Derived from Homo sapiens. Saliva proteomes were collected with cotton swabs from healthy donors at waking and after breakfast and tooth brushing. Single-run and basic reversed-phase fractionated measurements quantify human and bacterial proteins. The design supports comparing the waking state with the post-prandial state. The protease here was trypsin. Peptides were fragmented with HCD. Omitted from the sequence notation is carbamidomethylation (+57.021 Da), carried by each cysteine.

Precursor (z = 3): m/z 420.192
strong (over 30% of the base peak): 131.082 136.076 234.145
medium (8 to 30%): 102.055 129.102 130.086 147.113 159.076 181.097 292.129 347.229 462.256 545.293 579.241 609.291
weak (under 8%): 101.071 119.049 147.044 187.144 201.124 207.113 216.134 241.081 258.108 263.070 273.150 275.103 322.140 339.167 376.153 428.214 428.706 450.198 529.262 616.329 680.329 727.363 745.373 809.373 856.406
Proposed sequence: SAYQEAM(+15.99)DISK (0.99)
Formula: C52H83N13O21S
Calculated monoisotopic mass: 1257.5547 Da
Backbone bonds with an ion: 9 of 10
Organism: Homo sapiens
Fragment matches:
* 136.076 = imm. Y
* 131.082 = a2
* 234.145 = y2
* 462.256 = y4
* 129.102 = y1-H2O
* 159.076 = b2
* 609.291 = y5
* 292.129 = YQ internal
* 147.113 = y1
* 102.055 = imm. E
* 347.229 = y3
* 545.293 = y5-CH4SO
* 130.086 = y1-NH3
* 579.241 = b5
* 263.070 = M(+15.99)D internal
* 201.124 = IS internal
* 680.329 = y6
* 216.134 = y2-H2O
* 322.140 = b3
* 450.198 = b4
* 745.373 = y7-CH4SO
* 809.373 = y7
* 101.071 = imm. Q
* 616.329 = y6-CH4SO
* 376.153 = M(+15.99)DI internal
* 258.108 = QE internal